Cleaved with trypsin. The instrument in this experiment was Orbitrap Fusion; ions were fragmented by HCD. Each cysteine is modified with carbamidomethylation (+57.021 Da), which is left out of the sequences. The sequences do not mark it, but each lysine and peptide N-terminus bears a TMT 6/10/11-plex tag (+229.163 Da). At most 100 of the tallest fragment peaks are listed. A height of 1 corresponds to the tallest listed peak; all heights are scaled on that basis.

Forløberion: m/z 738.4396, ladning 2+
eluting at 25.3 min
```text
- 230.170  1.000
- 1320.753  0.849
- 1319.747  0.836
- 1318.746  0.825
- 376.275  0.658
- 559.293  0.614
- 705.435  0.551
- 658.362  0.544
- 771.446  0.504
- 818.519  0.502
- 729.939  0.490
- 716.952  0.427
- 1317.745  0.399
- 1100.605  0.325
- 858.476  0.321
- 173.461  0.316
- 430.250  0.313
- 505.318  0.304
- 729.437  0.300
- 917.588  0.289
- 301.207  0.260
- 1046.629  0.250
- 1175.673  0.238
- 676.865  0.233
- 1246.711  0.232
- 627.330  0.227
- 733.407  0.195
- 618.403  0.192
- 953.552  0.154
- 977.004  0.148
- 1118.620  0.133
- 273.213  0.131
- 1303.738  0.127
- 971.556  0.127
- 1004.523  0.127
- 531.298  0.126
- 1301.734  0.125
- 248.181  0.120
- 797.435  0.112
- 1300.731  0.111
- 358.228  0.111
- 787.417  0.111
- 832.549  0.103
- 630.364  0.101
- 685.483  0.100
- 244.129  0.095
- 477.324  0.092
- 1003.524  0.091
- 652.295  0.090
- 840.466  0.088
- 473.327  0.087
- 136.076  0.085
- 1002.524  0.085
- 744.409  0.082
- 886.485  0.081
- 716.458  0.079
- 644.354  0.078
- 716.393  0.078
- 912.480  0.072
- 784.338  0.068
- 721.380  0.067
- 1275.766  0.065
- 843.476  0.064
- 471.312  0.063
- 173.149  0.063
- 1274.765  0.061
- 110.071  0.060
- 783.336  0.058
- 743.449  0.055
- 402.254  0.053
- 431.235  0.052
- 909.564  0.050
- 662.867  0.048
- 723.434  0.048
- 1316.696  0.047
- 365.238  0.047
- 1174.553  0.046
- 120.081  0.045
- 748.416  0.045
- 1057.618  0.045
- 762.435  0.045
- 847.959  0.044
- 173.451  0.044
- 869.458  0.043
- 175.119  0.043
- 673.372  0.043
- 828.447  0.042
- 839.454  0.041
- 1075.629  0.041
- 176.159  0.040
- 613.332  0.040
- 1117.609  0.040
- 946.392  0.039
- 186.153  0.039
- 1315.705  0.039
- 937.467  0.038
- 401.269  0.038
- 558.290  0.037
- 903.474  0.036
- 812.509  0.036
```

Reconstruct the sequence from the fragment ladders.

Precursor neutral mass is 1474.865 Da (m/z 738.4396, charge state 2+).

For the y series, read from the C-terminus and start from water plus a proton (19.018):
y1 376.275: +357.257 = K(+229.16)
y2 505.318: +129.043 = E
y3 618.403: +113.085 = L/I
y4 705.435: +87.032 = S
y5 818.519: +113.084 = L/I
y6 917.588: +99.069 = V
y7 1046.629: +129.041 = E
y8 1175.673: +129.044 = E
From the end of the y ladder to the whole peptide (MH+): 300.20 = A with the terminal +229.16

Series: b; read from: N-terminus; start: a proton (1.007):
b1 301.207: +300.200 = A with the terminal +229.16
b2 430.250: +129.043 = E
b3 559.293: +129.043 = E
b4 658.362: +99.069 = V
b5 771.446: +113.084 = L/I
b6 858.476: +87.030 = S
b7 971.556: +113.080 = L/I
b8 1100.605: +129.049 = E
From: last b ion; to: whole peptide (MH+ - H2O); difference: 357.26 = K(+229.16)

The peptide AEEVLSLEK is the match, with a theoretical mass of 1474.865 Da. The ladders do not distinguish L from I.

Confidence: 0.99
Peak annotations: 230.170 whole tag | 273.213 a(1) | 301.207 b(1) | 376.275 y(1) | 402.254 a(2) | 430.250 b(2) | 505.318 y(2) | 531.298 a(3) | 559.293 b(3) | 618.403 y(3) | 630.364 a(4) | 658.362 b(4) | 705.435 y(4) | 729.437 precursor-18(2+) | 729.939 precursor-18(2+)+i | 743.449 a(5) | 771.446 b(5) | 818.519 y(5) | 840.466 b(6)-18 | 858.476 b(6) | 917.588 y(6) | 953.552 b(7)-18 | 971.556 b(7) | 1046.629 y(7) | 1100.605 b(8) | 1175.673 y(8)